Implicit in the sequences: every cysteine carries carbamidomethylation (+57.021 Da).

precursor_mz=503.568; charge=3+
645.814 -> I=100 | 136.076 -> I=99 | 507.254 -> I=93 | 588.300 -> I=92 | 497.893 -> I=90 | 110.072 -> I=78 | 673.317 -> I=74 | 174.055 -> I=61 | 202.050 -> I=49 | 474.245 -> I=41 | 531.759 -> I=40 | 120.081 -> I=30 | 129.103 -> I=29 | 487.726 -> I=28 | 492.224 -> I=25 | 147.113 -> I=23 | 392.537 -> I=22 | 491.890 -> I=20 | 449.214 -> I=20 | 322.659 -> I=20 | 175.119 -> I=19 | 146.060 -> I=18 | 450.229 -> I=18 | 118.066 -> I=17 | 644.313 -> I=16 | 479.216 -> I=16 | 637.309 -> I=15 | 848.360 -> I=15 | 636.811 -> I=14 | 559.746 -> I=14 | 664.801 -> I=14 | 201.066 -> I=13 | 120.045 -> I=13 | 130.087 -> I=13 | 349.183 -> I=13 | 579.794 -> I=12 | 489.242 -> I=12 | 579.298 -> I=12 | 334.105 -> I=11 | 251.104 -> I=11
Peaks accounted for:
imm. H: 110.07
imm. F: 120.08
y1: 175.12
y6++: 322.66
b2: 334.11
y3: 349.18
y10+++: 392.54
y4: 450.23
y8++: 474.25
y5-H2O: 489.24
precursor-NH3+++: 497.89
y5: 507.25
y9++: 531.76
y10-H2O++: 579.30
y10-H2O++ iso1: 579.79
y10++: 588.30
y11-H2O++: 636.81
y11-H2O++ iso1: 637.31
y6: 644.31
y11++: 645.81
b6-NH3: 848.36
Sequence: W(diox)DLDRFHGTSSR, probability 0.90
PTMs: dioxidation on W1; Formula: C64H93N21O22; Calculated monoisotopic mass: 1507.6804 Da; Intensity explained: 58%; Cleavages seen: 9 of 11; Protein: Carbamoyl-phosphate synthase [ammonia], mitochondrial (Cps1, Q8C196); Species: Mus musculus; Order taken from the database: R5-F6

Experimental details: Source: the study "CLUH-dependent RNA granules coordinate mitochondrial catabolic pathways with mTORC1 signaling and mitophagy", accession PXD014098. Sample source (organism): Mus musculus. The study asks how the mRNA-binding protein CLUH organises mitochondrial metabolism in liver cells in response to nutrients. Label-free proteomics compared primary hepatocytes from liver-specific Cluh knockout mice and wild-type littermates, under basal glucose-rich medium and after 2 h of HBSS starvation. The sample: material: primary hepatocytes; genotype: liver-specific Cluh knockout. The digesting enzyme was trypsin. Acquisition: HCD on Q Exactive.